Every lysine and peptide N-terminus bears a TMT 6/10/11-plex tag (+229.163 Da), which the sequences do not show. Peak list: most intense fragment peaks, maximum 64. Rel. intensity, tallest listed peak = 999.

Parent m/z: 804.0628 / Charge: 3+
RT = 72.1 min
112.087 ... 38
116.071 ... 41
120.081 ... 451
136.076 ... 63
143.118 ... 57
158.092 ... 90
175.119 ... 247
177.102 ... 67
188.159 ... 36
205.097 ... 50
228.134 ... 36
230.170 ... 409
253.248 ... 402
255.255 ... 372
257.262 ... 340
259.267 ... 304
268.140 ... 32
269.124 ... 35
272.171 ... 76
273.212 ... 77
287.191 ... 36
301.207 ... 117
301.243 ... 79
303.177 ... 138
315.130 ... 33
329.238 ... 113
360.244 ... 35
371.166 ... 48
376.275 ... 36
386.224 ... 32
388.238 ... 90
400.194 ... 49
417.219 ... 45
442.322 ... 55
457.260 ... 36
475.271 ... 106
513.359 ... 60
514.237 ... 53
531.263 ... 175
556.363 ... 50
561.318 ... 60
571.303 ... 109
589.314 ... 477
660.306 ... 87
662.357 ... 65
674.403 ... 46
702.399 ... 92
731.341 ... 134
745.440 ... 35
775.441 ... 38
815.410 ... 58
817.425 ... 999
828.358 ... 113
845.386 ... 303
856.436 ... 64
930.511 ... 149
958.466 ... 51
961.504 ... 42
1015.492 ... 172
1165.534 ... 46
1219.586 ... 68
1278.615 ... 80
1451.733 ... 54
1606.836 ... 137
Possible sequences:
#1 ASSNLDLFGFGINAENNQRN (0.85)
Theoretical neutral mass: 2409.1876 Da; Error: -8.7 ppm; Share of listed intensity explained: 52%; Species: Pisum sativum; Peptide ends: one end was not made by the enzyme
Matched peaks:
112.087 ... 38 imm(R-NH3)
116.071 ... 41 unknown
120.081 ... 451 imm(F)
136.076 ... 63 unknown
143.118 ... 57 unknown
158.092 ... 90 unknown
175.119 ... 247 unknown
177.102 ... 67 FG-CO internal
188.159 ... 36 unknown
205.097 ... 50 FG internal
228.134 ... 36 NL internal
230.170 ... 409 cleaved tag
253.248 ... 402 unknown
255.255 ... 372 unknown
257.262 ... 340 unknown
259.267 ... 304 unknown
268.140 ... 32 unknown
269.124 ... 35 unknown
272.171 ... 76 unknown
273.212 ... 77 a1
287.191 ... 36 unknown
301.207 ... 117 b1
301.243 ... 79 unknown
303.177 ... 138 unknown
315.130 ... 33 NAE internal
329.238 ... 113 unknown
360.244 ... 35 a2
371.166 ... 48 unknown
376.275 ... 36 unknown
386.224 ... 32 unknown
388.238 ... 90 b2
400.194 ... 49 y3-NH3
417.219 ... 45 y3
442.322 ... 55 unknown
457.260 ... 36 b3-H2O
475.271 ... 106 b3
513.359 ... 60 unknown
514.237 ... 53 y4-NH3
531.263 ... 175 y4
556.363 ... 50 unknown
561.318 ... 60 a4
571.303 ... 109 b4-H2O
589.314 ... 477 b4
660.306 ... 87 unknown
662.357 ... 65 unknown
674.403 ... 46 a5
702.399 ... 92 b5
731.341 ... 134 unknown
745.440 ... 35 unknown
775.441 ... 38 unknown
815.410 ... 58 unknown
817.425 ... 999 b6
828.358 ... 113 y7-NH3
845.386 ... 303 y7
856.436 ... 64 unknown
930.511 ... 149 b7
958.466 ... 51 unknown
961.504 ... 42 unknown
1015.492 ... 172 unknown
1165.534 ... 46 unknown
1219.586 ... 68 unknown
1278.615 ... 80 unknown
1451.733 ... 54 unknown
1606.836 ... 137 unknown

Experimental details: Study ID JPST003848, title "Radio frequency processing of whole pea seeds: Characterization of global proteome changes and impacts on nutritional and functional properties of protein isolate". The sample originates from Lathyrus oleraceus subsp. oleraceus. Recorded for this sample: material: seed protein isolate. Protein cleavage by trypsin. The instrument was Q Exactive.